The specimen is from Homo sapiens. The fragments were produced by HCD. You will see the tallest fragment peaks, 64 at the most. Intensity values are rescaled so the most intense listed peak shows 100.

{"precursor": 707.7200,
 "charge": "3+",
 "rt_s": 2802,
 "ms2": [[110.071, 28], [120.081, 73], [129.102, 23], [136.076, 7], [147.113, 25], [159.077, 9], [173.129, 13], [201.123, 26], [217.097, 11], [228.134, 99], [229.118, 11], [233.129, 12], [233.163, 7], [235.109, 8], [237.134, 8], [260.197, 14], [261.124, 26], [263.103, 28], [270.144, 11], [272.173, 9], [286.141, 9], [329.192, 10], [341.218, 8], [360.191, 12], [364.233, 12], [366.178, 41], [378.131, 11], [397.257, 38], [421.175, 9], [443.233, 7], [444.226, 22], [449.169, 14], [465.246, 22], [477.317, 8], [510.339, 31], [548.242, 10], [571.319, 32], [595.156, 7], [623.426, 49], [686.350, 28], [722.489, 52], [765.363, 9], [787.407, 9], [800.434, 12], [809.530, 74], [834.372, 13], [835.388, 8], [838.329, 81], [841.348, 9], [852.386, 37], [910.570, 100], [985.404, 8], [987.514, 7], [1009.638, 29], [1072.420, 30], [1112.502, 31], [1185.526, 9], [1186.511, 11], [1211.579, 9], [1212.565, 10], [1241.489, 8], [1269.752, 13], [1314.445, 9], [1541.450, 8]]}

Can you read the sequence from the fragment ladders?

The precursor is at m/z 707.7200, its charge is 3+, and its neutral mass is 2120.138 Da.

y series from the C-terminal end, starting value H2O + H+ (19.018):
y1 147.113: +128.095 = K
y2 260.197: +113.084 = L/I
y3 397.257: +137.060 = H
y4 510.339: +113.082 = L/I
y5 623.426: +113.087 = L/I
y6 722.489: +99.063 = V
y7 809.530: +87.041 = S
y8 910.570: +101.040 = T
y9 1009.638: +99.068 = V
y11 1269.752: +260.114 = tentatively L/I + M(+15.99), or P + Y, order unknown
Remaining mass between the last y ion and MH+: 851.39 = a gap of unknown composition

b ladder, read from the N-terminal end, beginning with a proton (1.007):
b2 229.118: +228.111 = tentatively D + L/I, or E + V, or M + P, order unknown
b3 366.178: +137.060 = H
b4 465.246: +99.068 = V
b? 765.363: +300.117 = tentatively H + Y, or N + W, order unknown
b? 852.386: +87.023 = S
b? 1112.502: +260.116 = tentatively L/I + M(+15.99), or P + Y, order unknown
b? 1211.579: +99.077 = V

Putting the steps together: <228.111>HV<300.117>S<260.116>VTSVLLHLK. This is not a full sequence. Any L could be I.

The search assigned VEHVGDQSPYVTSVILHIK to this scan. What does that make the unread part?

228.111: VE, 228.111 by calculation
300.117: GDQ, 300.107 by calculation
260.116: PY, 260.116 by calculation
Total: 2120.127 Da calculated, 2120.138 Da from the precursor.

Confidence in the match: 0.90
Peak assignments: 110.071 -> imm. H, 129.102 -> y1-H2O, 136.076 -> imm. Y, 147.113 -> y1, 201.123 -> a2, 229.118 -> b2, 233.129 -> b4 2+, 237.134 -> internal-HV, 260.197 -> y2, 261.124 -> internal-PY, 360.191 -> internal-PYV, 364.233 -> internal-ILH, 366.178 -> b3, 397.257 -> y3, 465.246 -> b4, 477.317 -> internal-ILHI, 510.339 -> y4, 548.242 -> b10-NH3 2+, 623.426 -> y5, 722.489 -> y6, 765.363 -> b7, 800.434 -> y14 2+, 809.530 -> y7, 834.372 -> b8-H2O, 852.386 -> b8, 910.570 -> y8, 1009.638 -> y9, 1112.502 -> b10, 1211.579 -> b11, 1269.752 -> y11